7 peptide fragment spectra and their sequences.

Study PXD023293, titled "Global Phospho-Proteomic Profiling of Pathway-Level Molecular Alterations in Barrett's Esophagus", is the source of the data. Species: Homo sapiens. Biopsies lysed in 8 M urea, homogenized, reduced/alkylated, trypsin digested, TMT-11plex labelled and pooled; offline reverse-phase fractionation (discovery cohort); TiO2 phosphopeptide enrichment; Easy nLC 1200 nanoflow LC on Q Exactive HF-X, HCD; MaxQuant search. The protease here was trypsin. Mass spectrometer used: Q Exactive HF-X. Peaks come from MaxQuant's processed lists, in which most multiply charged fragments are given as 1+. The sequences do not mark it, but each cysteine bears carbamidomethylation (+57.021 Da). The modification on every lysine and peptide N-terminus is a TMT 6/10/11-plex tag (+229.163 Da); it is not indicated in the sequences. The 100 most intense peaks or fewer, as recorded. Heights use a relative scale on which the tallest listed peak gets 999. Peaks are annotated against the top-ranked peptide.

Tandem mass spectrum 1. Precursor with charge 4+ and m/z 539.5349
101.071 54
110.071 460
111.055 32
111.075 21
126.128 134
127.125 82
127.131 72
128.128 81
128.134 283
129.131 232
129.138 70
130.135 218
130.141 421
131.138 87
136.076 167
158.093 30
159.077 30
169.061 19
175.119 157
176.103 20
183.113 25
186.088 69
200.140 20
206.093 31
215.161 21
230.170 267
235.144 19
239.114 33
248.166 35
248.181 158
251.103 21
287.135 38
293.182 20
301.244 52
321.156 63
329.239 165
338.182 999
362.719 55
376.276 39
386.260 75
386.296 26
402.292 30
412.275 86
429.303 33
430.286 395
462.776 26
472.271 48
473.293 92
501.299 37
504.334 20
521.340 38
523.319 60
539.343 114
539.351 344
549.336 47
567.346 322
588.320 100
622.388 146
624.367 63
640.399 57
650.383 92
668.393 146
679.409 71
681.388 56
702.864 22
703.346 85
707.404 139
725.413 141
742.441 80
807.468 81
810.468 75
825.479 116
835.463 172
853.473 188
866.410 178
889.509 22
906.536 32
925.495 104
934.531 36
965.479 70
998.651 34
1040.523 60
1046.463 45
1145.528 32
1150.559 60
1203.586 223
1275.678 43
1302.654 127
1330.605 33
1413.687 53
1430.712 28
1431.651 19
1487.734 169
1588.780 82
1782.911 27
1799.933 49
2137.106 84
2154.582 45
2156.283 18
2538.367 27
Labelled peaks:
  175.12 y1
  338.18 y2
  810.47 y4
  925.50 y5
  1040.52 y6
  1203.59 y7
  1302.65 y8
  1430.71 y9
  1487.73 y10
  1588.78 y11
  329.24 b1
  430.29 b2
  567.35 b3
  668.39 b4
  725.41 b5
  853.47 b6
  158.09 y1-17
  321.16 y2-17
  1413.69 y9-17
  412.28 b2-18
  549.34 b3-18
  650.38 b4-18
  707.40 b5-18
  835.46 b6-18
  934.53 b7-18
  1799.93 b12-18
  301.24 a1
  402.29 a2
  640.40 a4
  825.48 a6
  159.08 internal TG
  186.09 internal GQ
  239.11 internal TH
  287.14 internal TGQ
  473.29 internal DK
  588.32 internal DDK
  703.35 internal DDKD
  101.07 imm. Q
  110.07 imm. H
  136.08 imm. Y
  230.17 whole tag
  126.13 reporter ion
  127.13 reporter ion
  127.13 reporter ion
  128.13 reporter ion
  128.13 reporter ion
  129.13 reporter ion
  129.14 reporter ion
  130.14 reporter ion
  130.14 reporter ion
  131.14 reporter ion
  111.08 imm. H 13C
Candidates:
1. VTHTGQVYDDKDYR - secure, 99%
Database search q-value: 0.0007
Protein's organism: Homo sapiens

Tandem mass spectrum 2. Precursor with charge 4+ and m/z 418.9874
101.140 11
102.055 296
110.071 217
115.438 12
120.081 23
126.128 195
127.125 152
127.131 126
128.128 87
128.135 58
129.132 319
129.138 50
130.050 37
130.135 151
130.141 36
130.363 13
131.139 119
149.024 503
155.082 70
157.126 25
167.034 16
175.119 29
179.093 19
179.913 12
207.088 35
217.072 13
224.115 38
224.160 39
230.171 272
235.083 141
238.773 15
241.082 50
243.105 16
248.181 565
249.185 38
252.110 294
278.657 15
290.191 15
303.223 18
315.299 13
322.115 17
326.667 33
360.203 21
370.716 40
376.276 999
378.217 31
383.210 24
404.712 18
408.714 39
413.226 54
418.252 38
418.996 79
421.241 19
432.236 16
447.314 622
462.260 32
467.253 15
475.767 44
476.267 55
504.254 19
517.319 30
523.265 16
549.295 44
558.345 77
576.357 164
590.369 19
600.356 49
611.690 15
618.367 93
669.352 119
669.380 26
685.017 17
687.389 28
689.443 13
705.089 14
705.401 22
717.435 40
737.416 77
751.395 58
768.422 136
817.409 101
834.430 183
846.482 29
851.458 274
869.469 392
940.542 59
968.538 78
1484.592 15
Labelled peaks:
  376.28 y1
  447.31 y2
  224.16 y2(2+)
  576.36 y3
  705.40 y4
  669.35 b4
  768.42 b5
  869.47 b6
  968.54 b7
  549.30 b8(2+)
  558.35 y3-18
  687.39 y4-18
  326.67 b4-17(2+)
  751.40 b5-17
  851.46 b6-18
  475.77 b7-18(2+)
  940.54 a7
  102.06 imm. E
  110.07 imm. H
  230.17 whole tag
  126.13 reporter ion
  127.13 reporter ion
  127.13 reporter ion
  128.13 reporter ion
  128.14 reporter ion
  129.13 reporter ion
  129.14 reporter ion
  130.14 reporter ion
  130.14 reporter ion
  131.14 reporter ion
Candidates:
1. NHSTVTVEEAK - secure, 99%
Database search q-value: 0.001
Protein's organism: Homo sapiens

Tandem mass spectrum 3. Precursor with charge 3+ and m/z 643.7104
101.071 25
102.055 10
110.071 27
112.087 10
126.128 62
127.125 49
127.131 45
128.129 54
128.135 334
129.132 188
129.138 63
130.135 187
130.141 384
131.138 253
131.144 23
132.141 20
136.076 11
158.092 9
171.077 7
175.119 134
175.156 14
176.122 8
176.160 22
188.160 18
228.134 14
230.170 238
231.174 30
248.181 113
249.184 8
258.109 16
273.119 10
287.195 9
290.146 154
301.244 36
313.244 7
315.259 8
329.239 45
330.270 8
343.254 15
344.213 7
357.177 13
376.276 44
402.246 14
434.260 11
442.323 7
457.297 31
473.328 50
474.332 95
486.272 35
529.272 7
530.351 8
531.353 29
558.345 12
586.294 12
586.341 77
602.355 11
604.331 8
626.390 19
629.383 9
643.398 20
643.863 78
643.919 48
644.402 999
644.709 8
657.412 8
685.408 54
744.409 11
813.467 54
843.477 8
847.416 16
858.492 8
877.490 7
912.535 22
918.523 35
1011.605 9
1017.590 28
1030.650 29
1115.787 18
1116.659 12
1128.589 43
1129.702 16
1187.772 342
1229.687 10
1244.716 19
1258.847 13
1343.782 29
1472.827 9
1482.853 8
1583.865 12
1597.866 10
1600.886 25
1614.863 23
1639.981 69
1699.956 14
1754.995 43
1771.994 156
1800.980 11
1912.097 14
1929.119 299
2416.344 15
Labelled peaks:
  175.12 y1
  290.15 y2
  918.52 y6
  1017.59 y7
  1116.66 y8
  1244.72 y9
  1343.78 y10
  1472.83 y11
  1600.89 y12
  329.24 b1
  457.30 b2
  586.34 b3
  685.41 b4
  813.47 b5
  912.54 b6
  1011.61 b7
  1639.98 b11
  1755.00 b12
  158.09 y1-17
  273.12 y2-17
  1583.87 y12-17
  301.24 a1
  558.35 a3
  657.41 a4
  1929.12 prec
  357.18 internal QEV
  629.38 internal GVKD
  101.07 imm. Q
  102.06 imm. E
  112.09 imm. R-17
  230.17 whole tag
  126.13 reporter ion
  127.13 reporter ion
  127.13 reporter ion
  128.13 reporter ion
  128.14 reporter ion
  129.13 reporter ion
  129.14 reporter ion
  130.14 reporter ion
  130.14 reporter ion
  131.14 reporter ion
  131.14 reporter ion
  132.14 reporter ion 13C
  176.12 y1 13C
  231.17 whole tag 13C
Candidates:
1. VQEVQVVGVKDDR - secure, 99%
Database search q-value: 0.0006
Protein's organism: Homo sapiens

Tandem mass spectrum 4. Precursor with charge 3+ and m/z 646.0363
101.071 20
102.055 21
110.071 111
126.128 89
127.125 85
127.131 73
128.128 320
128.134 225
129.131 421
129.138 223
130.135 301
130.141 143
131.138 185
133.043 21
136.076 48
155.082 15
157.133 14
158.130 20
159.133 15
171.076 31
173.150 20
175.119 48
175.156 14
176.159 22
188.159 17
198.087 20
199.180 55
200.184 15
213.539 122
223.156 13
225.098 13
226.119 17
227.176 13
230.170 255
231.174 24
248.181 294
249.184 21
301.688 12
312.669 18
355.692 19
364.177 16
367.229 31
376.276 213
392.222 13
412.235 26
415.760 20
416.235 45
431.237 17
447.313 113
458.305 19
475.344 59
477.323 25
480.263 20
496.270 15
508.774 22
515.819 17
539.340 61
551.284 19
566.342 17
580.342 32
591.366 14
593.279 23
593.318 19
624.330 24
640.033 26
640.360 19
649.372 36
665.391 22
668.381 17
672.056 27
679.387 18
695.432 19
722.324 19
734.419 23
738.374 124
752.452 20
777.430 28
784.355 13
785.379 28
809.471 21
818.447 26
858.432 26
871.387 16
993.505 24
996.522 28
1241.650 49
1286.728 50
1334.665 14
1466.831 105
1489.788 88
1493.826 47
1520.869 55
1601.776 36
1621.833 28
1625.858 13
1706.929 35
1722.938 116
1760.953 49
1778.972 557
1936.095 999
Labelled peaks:
  376.28 y1
  447.31 y2
  649.37 y4
  777.43 y5
  993.51 y7
  1520.87 y10
  818.45 y11(2+)
  416.24 b2
  415.76 b4(2+)
  515.82 b6(2+)
  580.34 b7(2+)
  1489.79 b10
  640.03 prec-18(3+)
  1936.10 prec
  101.07 imm. Q
  102.06 imm. E
  230.17 whole tag
  126.13 reporter ion
  127.13 reporter ion
  127.13 reporter ion
  128.13 reporter ion
  128.13 reporter ion
  129.13 reporter ion
  129.14 reporter ion
  130.14 reporter ion
  130.14 reporter ion
  131.14 reporter ion
  231.17 whole tag 13C
Candidates:
1. ADGKISEQSDAK - probable, 90%
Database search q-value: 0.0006
Protein's organism: Homo sapiens

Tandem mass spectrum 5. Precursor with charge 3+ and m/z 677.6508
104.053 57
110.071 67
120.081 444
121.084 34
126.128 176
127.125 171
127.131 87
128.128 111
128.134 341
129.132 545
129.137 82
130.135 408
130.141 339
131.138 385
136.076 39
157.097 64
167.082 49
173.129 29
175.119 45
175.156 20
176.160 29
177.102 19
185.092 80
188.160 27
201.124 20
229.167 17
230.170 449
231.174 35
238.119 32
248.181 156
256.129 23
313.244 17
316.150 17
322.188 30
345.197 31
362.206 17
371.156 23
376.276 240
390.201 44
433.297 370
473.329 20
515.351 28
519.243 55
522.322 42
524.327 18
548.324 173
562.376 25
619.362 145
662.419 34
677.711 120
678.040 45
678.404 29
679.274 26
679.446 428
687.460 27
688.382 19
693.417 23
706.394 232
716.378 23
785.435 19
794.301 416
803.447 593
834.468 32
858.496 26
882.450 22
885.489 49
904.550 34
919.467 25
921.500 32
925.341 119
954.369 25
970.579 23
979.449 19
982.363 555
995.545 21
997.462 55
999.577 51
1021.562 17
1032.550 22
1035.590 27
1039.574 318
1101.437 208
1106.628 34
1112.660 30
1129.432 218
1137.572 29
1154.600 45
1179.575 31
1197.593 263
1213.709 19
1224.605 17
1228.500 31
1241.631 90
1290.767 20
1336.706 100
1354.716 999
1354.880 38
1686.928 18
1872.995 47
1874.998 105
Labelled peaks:
  376.28 y1
  433.30 y2
  548.32 y3
  619.36 y4
  706.39 y5
  803.45 y6
  390.20 b1
  519.24 b2
  679.27 b3
  794.30 b4
  925.34 b5
  982.36 b6
  1129.43 b7
  1228.50 b8
  688.38 y5-18
  785.44 y6-18
  885.49 y7-17
  1032.55 y8-17
  362.21 a1
  954.37 a6
  1101.44 a7
  157.10 internal PS-28
  167.08 internal PS-18
  185.09 internal PS
  238.12 internal PSA-18
  256.13 internal PSA
  371.16 internal PSAD
  104.05 imm. M
  120.08 imm. F
  230.17 whole tag
  126.13 reporter ion
  127.13 reporter ion
  127.13 reporter ion
  128.13 reporter ion
  128.13 reporter ion
  129.13 reporter ion
  129.14 reporter ion
  130.14 reporter ion
  130.14 reporter ion
  131.14 reporter ion
  121.08 imm. F 13C
  231.17 whole tag 13C
Candidates:
1. CECDMGFVPSADGK - secure, 99%
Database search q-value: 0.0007
Protein's organism: Homo sapiens

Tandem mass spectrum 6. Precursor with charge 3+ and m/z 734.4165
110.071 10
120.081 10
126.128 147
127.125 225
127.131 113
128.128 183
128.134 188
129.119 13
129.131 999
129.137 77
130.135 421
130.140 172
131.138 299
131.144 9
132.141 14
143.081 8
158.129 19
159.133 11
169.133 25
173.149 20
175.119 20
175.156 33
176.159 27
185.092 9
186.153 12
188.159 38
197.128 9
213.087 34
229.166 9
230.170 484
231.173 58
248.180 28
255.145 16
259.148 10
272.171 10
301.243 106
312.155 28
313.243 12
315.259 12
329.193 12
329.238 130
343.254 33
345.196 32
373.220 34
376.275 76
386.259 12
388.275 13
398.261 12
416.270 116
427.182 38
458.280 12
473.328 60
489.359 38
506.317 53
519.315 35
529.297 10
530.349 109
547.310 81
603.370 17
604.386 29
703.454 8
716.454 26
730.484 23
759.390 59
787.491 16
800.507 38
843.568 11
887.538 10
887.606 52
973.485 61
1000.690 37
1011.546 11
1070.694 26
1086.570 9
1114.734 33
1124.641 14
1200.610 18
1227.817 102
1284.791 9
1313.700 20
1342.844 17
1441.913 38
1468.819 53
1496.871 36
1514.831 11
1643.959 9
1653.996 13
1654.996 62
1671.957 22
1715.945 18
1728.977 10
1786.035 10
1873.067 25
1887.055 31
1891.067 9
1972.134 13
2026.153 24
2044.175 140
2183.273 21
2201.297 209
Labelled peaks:
  376.28 y1
  489.36 y2
  604.39 y3
  703.45 y4
  800.51 y5
  887.54 y6
  343.25 b1
  506.32 b2
  603.37 b3
  716.45 b4
  787.49 b5
  315.26 a1
  230.17 whole tag
  126.13 reporter ion
  127.13 reporter ion
  127.13 reporter ion
  128.13 reporter ion
  128.13 reporter ion
  129.13 reporter ion
  129.14 reporter ion
  130.14 reporter ion
  130.14 reporter ion
  131.14 reporter ion
  131.14 reporter ion
  132.14 reporter ion 13C
  231.17 whole tag 13C
Candidates:
1. LYPIANGNNQSPVDIK - probable, 90%
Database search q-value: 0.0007
Protein's organism: Homo sapiens

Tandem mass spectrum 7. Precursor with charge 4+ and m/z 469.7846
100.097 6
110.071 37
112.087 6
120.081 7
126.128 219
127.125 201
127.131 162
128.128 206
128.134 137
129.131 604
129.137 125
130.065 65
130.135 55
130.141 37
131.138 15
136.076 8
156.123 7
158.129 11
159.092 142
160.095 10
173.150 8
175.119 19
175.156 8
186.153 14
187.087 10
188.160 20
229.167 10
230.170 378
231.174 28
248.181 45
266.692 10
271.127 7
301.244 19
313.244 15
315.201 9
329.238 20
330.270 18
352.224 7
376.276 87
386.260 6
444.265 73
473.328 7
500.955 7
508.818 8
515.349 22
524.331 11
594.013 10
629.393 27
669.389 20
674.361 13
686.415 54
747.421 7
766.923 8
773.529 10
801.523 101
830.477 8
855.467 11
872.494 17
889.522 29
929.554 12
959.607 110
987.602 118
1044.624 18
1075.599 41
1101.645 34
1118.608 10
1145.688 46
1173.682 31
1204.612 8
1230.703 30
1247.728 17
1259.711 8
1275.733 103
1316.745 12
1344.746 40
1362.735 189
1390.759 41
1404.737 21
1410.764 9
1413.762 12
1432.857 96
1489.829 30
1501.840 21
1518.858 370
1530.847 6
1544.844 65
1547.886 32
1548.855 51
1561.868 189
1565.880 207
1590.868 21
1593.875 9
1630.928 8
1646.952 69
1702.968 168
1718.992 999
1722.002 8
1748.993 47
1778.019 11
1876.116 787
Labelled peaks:
  376.28 y1
  266.69 y2(2+)
  352.22 y4(2+)
  889.52 y5
  1075.60 y6
  1432.86 y7
  1547.89 y8
  329.24 b1
  444.27 b2
  801.52 b3
  987.60 b4
  1173.68 b5
  1230.70 b6
  1344.75 b7
  500.96 b8(3+)
  515.35 y2-17
  629.39 y3-17
  315.20 y3-17(2+)
  686.42 y4-17
  872.49 y5-17
  1530.85 y8-17
  301.24 a1
  773.53 a3
  959.61 a4
  1145.69 a5
  1316.75 a7
  1876.12 prec
  112.09 imm. R-17
  159.09 imm. W
  230.17 whole tag
  126.13 reporter ion
  127.13 reporter ion
  127.13 reporter ion
  128.13 reporter ion
  128.13 reporter ion
  129.13 reporter ion
  129.14 reporter ion
  130.14 reporter ion
  130.14 reporter ion
  131.14 reporter ion
  160.10 imm. W 13C
  231.17 whole tag 13C
Candidates:
1. VDKWWGNRK - secure, 99%
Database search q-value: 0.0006
Protein's organism: Homo sapiens